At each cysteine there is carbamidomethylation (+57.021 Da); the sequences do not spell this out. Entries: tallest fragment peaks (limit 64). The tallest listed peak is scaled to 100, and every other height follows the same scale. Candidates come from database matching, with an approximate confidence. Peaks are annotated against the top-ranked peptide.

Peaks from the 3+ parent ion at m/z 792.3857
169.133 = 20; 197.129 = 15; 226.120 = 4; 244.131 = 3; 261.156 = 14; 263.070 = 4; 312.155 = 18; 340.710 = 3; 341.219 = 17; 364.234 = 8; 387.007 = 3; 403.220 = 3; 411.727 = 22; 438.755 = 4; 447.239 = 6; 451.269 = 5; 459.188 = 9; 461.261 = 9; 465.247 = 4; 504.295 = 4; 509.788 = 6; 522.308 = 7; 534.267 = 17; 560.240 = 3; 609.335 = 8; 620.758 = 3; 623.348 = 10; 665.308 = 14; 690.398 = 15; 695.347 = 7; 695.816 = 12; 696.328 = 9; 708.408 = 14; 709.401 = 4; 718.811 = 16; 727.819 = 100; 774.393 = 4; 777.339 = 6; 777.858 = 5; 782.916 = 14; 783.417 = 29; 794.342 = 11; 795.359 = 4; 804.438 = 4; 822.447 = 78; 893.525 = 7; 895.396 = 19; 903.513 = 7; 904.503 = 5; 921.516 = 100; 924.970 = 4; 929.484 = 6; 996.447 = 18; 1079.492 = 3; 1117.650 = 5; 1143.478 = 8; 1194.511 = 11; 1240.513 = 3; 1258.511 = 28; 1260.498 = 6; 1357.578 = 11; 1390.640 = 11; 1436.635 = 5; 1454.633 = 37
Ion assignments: 261.156 y2; 447.239 y3; 534.267 y4; 665.308 y5; 794.342 y6; 895.396 y7; 996.447 y8; 1143.478 y9; 1258.511 y10; 1357.578 y11; 1454.633 y12; 727.819 y12^2; 364.234 b3; 451.269 b4; 522.308 b5; 609.335 b6; 708.408 b7; 822.447 b8; 411.727 b8^2; 921.516 b9; 461.261 b9^2; 509.788 b10^2; 1117.650 b11; 244.131 y2-NH3; 1194.511 y10-CH4SO; 1240.513 y10-H2O; 620.758 y10-H2O^2; 1390.640 y12-CH4SO; 1436.635 y12-H2O; 695.816 y12-CH4SO^2; 718.811 y12-H2O^2; 504.295 b5-H2O; 690.398 b7-H2O; 804.438 b8-H2O; 403.220 b8-NH3^2; 903.513 b9-H2O; 893.525 a9; 169.133 VP-CO internal; 197.129 VP internal; 263.070 DM(ox) internal; 312.155 PVD internal; 459.188 PVDM(ox) internal; 560.240 PVDM(ox)T internal
Ranking:
1) LLHSASVNVPVDM(ox)TTEMSWNK - 0.99
PTMs: oxidation on M13
Chemical formula: C102H163N27O34S2
Calculated mass: 2374.1297 Da
Intensity explained: 83%
From protein: Uncharacterized protein (WBGene00103107, A0A454XRW9)
Species: Pristionchus pacificus
Neutral mass: 2374.135 Da
Order not shown by the fragments: L1-H3, N20-K21

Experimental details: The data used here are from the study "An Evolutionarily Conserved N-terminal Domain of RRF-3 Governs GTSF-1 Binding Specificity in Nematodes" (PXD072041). Species listed for the study: Caenorhabditis briggsae and Pristionchus pacificus. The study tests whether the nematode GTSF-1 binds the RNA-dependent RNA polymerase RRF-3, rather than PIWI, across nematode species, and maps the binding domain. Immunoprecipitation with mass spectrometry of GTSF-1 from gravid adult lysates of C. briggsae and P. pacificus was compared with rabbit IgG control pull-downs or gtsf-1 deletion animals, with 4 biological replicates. Sample conditions: material: whole animals (gravid adults); genotype: wild type; treatment: IgG control (rabbit IgG); time: adult; extract: immunoprecipitation. The protease here was trypsin. MS instrument: Q Exactive Plus | fragmentation: HCD.